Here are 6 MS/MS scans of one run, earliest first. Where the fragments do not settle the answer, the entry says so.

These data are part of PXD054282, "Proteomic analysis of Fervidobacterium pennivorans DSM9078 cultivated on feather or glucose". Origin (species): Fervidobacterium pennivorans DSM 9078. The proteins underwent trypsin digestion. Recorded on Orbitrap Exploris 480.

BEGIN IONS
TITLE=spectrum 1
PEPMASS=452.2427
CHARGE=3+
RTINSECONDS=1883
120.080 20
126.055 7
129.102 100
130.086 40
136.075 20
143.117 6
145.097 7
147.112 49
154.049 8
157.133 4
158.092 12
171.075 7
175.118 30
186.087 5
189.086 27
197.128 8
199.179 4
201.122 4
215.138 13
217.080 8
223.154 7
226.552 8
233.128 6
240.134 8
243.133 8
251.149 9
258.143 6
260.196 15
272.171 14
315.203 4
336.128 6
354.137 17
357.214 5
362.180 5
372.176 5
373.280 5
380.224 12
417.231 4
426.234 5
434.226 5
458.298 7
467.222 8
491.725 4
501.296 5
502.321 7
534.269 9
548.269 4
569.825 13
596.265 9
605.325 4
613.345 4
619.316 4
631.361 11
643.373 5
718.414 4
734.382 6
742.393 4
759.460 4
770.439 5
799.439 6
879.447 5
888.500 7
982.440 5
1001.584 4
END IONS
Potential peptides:
1. SEHLEKEELLK (prob. 90%)
Chemical formula: C59H99N15O21
Monoisotopic mass: 1353.7140 Da
Precursor neutral mass: 1353.706 Da
Fragment matches:
129.102	y1-H2O
147.112	y1
130.086	y1-NH3
189.086	a2
354.137	b3
260.196	y2
569.825	y9++
631.361	y5
596.265	b5
217.080	b2
467.222	b4
502.321	y4
888.500	y7
336.128	b3-H2O
501.296	y8++
373.280	y3
982.440	b8
372.176	internal EEL
759.460	y6
1001.584	y8
548.269	b9++
613.345	y5-H2O
491.725	b8++

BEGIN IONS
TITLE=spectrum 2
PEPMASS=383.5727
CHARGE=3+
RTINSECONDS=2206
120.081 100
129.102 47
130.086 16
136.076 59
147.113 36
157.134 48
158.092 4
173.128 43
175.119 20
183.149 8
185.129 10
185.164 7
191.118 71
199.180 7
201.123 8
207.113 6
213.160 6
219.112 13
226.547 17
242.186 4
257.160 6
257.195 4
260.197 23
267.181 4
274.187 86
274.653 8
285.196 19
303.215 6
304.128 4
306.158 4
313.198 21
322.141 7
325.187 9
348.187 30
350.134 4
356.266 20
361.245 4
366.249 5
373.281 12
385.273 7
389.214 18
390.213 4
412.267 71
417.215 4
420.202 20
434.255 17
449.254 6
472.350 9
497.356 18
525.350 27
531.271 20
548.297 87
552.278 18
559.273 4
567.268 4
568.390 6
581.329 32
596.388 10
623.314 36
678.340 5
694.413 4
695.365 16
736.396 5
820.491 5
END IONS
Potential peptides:
1. SIKQGYVLLK (prob. 90%)
Chemical formula: C54H93N13O14
Monoisotopic mass: 1147.6965 Da
Precursor neutral mass: 1147.696 Da
Fragment matches:
136.076	Y immonium
129.102	y1-H2O
173.128	a2
147.113	y1
260.197	y2
130.086	y1-NH3
373.281	y3
472.350	y4
201.123	b2
820.491	y7
242.186	y2-H2O

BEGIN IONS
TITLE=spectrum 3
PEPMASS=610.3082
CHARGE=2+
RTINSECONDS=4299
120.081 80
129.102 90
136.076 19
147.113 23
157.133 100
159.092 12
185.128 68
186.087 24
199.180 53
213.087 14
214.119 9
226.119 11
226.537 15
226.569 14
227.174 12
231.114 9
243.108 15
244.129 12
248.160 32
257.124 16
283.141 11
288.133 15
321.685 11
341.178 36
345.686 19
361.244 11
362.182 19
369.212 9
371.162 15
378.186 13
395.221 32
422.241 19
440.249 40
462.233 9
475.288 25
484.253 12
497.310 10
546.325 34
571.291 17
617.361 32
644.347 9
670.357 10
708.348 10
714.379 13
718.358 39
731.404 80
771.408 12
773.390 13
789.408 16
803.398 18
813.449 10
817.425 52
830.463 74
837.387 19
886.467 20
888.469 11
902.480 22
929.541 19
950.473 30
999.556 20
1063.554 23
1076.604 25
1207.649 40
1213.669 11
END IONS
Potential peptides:
1. GGAGFPTGLKWE (prob. 40%)
2. other (prob. 60%)
Precursor neutral mass: 1218.602 Da
Fragment matches:
120.081	F immonium
186.087	b3
886.467	b10
243.108	b4
159.092	W immonium
462.233	y3

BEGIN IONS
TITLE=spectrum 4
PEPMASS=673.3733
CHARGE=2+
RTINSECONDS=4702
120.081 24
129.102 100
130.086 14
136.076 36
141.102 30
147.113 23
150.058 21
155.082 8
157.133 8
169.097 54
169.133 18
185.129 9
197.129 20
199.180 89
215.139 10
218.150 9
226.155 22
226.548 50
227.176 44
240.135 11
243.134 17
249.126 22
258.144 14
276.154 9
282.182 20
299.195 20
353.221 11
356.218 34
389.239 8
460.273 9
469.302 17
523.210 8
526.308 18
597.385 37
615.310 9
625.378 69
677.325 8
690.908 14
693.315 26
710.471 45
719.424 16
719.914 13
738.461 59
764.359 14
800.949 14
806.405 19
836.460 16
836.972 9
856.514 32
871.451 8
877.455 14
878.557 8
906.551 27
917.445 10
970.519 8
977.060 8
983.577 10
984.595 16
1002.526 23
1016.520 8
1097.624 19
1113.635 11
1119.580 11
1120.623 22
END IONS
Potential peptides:
1. LIELLSKDANVM (prob. 99%)
Chemical formula: C59H104N14O19S
Monoisotopic mass: 1344.7323 Da
Precursor neutral mass: 1344.732 Da
Fragment matches:
199.180	a2
227.176	b2
356.218	b3
249.126	y2
150.058	y1
1097.624	b10
469.302	b4
764.359	y7
1119.580	y10
983.577	b9
677.325	y6

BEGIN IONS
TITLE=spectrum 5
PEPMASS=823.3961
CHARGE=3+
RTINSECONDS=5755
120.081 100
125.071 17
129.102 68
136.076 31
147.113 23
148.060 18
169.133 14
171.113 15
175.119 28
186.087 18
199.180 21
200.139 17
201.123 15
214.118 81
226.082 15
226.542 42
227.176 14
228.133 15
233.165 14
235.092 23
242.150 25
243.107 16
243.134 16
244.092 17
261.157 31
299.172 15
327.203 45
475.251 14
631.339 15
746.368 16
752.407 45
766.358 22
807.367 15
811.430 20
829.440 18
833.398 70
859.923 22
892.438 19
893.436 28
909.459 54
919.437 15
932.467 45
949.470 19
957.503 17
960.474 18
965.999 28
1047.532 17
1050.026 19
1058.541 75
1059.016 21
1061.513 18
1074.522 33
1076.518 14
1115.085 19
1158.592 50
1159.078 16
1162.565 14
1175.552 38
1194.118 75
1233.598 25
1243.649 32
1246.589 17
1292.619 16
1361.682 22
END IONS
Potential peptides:
1. FPRPISMMNFANEVSDEIVDR at M+1 (prob. 99%)
Chemical formula: C107H167N29O34S2
Monoisotopic mass: 2466.1672 Da
Precursor neutral mass: 2467.166 Da (M+1 peak)
Fragment matches:
120.081	F immonium
833.398	y7
932.467	y8
1175.552	y10
1074.522	b9
175.119	y1
811.430	b7-H2O
829.440	b7
960.474	b8
1061.513	y9
1246.589	y11
1292.619	b11
746.368	y6
631.339	y5

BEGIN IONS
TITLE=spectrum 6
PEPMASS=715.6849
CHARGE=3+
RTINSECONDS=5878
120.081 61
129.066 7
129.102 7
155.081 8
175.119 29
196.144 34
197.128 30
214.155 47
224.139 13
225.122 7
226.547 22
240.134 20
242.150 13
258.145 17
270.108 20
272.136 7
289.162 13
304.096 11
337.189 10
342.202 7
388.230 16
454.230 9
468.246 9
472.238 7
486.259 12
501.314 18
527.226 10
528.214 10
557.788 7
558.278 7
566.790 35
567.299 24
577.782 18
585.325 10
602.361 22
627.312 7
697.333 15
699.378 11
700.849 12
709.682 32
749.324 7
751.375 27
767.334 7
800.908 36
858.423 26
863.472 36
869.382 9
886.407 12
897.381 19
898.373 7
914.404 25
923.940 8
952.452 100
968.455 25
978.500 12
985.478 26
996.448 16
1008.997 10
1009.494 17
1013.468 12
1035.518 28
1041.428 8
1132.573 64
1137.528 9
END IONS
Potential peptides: unknown
Precursor neutral mass: 2144.033 Da